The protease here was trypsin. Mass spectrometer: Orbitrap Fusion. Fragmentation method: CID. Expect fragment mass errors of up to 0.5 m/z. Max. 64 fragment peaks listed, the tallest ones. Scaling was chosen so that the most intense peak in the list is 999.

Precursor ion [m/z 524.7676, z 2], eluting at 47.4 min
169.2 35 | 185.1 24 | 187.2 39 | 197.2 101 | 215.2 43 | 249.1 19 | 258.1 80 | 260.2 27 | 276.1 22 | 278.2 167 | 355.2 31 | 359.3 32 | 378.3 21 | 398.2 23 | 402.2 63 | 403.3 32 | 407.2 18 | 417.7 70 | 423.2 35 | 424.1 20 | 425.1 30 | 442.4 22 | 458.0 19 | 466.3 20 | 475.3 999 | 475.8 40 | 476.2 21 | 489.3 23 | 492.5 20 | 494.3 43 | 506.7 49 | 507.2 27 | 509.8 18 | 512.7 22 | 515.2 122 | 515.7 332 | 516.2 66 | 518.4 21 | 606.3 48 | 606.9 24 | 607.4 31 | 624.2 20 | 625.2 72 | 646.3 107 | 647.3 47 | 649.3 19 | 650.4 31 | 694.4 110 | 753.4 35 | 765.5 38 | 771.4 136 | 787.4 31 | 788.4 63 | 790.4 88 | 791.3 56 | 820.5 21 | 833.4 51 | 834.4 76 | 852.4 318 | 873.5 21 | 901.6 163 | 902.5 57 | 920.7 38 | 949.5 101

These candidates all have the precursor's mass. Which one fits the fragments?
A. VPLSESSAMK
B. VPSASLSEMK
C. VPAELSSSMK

B.

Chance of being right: 99%
What each peak is:
a2 169.2
b2 197.2
y2-H2O 260.2
y2 278.2
b4 355.2
y3 407.2
b5 442.4
y9^2 475.3
y4 494.3
p-H2O^2 515.7
y6 694.4
b8-H2O 753.4
y7 765.5
b8 771.4
y8-H2O 834.4
y8 852.4
b9 902.5
y9 949.5